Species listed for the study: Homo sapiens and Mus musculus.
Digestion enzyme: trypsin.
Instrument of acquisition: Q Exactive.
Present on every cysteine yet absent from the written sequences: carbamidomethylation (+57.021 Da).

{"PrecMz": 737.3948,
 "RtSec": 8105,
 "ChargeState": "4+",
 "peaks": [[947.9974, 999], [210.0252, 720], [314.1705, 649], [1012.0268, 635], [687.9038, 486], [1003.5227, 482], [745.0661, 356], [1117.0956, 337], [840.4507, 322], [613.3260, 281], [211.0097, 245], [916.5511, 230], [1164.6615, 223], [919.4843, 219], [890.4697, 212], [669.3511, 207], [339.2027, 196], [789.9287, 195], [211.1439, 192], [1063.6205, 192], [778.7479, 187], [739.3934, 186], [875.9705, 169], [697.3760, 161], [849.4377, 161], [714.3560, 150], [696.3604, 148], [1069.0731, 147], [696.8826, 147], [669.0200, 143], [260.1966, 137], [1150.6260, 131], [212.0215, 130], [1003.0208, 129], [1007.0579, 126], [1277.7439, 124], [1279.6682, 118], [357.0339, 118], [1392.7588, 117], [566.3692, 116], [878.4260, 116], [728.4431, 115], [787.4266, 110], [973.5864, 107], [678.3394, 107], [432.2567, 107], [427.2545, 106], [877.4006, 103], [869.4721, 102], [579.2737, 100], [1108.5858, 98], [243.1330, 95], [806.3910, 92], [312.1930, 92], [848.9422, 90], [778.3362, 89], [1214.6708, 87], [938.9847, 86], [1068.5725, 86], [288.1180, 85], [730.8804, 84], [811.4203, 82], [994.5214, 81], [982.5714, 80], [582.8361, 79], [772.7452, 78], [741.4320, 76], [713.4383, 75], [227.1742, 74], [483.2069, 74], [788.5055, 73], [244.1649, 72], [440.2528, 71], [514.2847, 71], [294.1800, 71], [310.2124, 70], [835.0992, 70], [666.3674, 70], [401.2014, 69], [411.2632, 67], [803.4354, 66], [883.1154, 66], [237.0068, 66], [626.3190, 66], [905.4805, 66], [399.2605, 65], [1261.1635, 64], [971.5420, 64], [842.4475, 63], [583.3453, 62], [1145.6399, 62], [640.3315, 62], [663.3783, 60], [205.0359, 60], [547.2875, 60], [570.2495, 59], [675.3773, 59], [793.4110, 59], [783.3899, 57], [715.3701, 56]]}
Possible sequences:
1. AELLGETPIQGSATSVLEFLSQKDKER [99%]
PTMs: none
Precursor mass error: +5.3 ppm
Explained intensity: 53%
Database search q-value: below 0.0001
Protein: G patch domain-containing protein 1 (GPATCH1, Q9BRR8)
Residues: 419-445
Organism: Homo sapiens
Observed mass: 2945.550 Da
Residues the ladder does not order: A1-L3, G5-E6, S15-V16, F19-L20, K25-R27
Identified fragments:
947.9974: y17++
314.1705: b3
1012.0268: y18++
1003.5227: y18-NH3++
745.0661: y20+++
1117.0956: y20++
840.4507: y14++
613.3260: b6
919.4843: y16++
890.4697: y7
339.2027: int. PIQ
789.9287: y13++
211.1439: int. PI
778.7479: y21+++
875.9705: y15++
696.3604: b7-H2O
1069.0731: y19++ isotope
696.8826: y11++
1150.6260: y9
1003.0208: y18-H2O++
1279.6682: y10
1392.7588: y11
432.2567: y3
427.2545: b4
1108.5858: y20-NH3++
243.1330: int. EL
312.1930: int. TPI
938.9847: y17-H2O++
1068.5725: y19++
288.1180: int. GET
811.4203: b8
227.1742: int. LL
440.2528: int. TPIQ
294.1800: int. TPI-H2O
401.2014: int. LGET
803.4354: y6
399.2605: a4
640.3315: y10++
547.2875: y4
675.3773: y5
793.4110: b8-H2O